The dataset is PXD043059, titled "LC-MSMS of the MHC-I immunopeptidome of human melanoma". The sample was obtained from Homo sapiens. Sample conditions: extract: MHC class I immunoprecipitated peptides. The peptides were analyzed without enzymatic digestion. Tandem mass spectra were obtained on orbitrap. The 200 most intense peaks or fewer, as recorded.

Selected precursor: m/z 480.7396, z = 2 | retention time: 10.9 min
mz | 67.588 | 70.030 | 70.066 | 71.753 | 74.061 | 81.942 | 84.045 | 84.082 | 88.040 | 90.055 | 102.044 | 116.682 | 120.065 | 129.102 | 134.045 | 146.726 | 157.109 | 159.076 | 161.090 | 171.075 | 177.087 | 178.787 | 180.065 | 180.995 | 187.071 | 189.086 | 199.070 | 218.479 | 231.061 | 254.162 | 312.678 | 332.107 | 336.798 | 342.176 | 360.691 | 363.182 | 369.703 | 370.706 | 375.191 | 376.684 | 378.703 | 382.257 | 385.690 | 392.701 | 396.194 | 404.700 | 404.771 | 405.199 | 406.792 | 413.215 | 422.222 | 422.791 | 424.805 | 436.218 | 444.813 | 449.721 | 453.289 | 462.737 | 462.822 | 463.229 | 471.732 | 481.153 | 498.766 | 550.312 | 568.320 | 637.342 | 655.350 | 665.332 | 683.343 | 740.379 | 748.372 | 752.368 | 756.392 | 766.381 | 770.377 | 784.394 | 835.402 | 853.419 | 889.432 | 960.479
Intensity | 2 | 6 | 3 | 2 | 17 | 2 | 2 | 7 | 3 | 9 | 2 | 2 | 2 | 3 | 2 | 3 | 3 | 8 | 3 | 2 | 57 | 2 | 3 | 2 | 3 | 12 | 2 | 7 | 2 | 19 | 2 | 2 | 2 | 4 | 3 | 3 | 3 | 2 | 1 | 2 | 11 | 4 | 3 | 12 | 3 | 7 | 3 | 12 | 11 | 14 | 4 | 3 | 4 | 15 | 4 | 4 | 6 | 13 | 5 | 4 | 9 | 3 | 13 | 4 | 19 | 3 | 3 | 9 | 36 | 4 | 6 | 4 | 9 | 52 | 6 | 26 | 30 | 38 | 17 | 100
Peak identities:
- Imm-P, 70.07
- Imm-T, 74.06
- Imm-K-NH3, 84.08
- Imm-D, 88.04
- y1, 90.06
- y2-H2O, 159.08
- int TS-CO, 161.09
- int TS-H2O, 171.08
- y2, 177.09
- int AD, 187.07
- int TS, 189.09
- int DD, 231.06
- b2, 254.16
- int DDT, 332.11
- b6^2+, 342.18
- b3, 382.26
- b7^2+, 392.70
- b8^2+, 436.22
- b4, 453.29
- prec-H2O^2+, 471.73
- b5-H2O, 550.31
- b5, 568.32
- a6, 655.35
- b6-H2O, 665.33
- b6, 683.34
- b7-H2O, 766.38
- b7, 784.39
- b8-H2O, 853.42
- prec, 960.48
Peptide call: RPKADDTSA [99%]
Mods: none; Molecular formula: C38H65N13O16; Calculated mass: 959.4672 Da; Precursor error: -2.7 ppm; Matched intensity: 65%; Backbone bonds with an ion: 7 of 8; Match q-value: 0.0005; Precursor neutral mass: 959.465 Da; Residues the ladder does not order: R1-P2